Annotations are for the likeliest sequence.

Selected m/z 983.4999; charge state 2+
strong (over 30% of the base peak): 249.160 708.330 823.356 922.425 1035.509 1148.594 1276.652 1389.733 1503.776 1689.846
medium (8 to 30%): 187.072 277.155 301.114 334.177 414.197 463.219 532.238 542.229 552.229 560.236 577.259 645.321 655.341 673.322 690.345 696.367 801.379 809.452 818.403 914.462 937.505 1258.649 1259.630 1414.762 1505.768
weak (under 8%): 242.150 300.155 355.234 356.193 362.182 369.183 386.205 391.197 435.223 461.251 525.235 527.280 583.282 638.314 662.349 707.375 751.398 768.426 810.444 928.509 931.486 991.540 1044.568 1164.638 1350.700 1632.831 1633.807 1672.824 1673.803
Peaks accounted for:
552.229 y5
708.330 y6
823.356 y7
922.425 y8
1035.509 y9
1148.594 y10
1276.652 y11
1389.733 y12
1503.776 y13
1632.831 y14
1689.846 y15
277.155 b2
334.177 b3
463.219 b4
577.259 b5
690.345 b6
818.403 b7
931.486 b8
1044.568 b9
1414.762 b12
1259.630 y11-NH3
1672.824 y15-NH3
560.236 b5-NH3
673.322 b6-NH3
801.379 b7-NH3
914.462 b8-NH3
249.160 a2
435.223 a4
662.349 a6
187.072 int(GE)
242.150 int(LQ)
300.155 int(IGE)
301.114 int(GEN)
355.234 int(LQL)
356.193 int(NLQ)
414.197 int(IGEN)
Leading candidate: YIGENLQLLVDRPDGTY
Chance of being right: 99%
Mods: none
Elemental formula: C88H136N22O29
Error: +0.5 ppm
Cleavages seen: 11 of 16
Precursor neutral mass: 1964.985 Da

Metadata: The sample material stems from Homo sapiens. For these spectra the fragmentation method was HCD.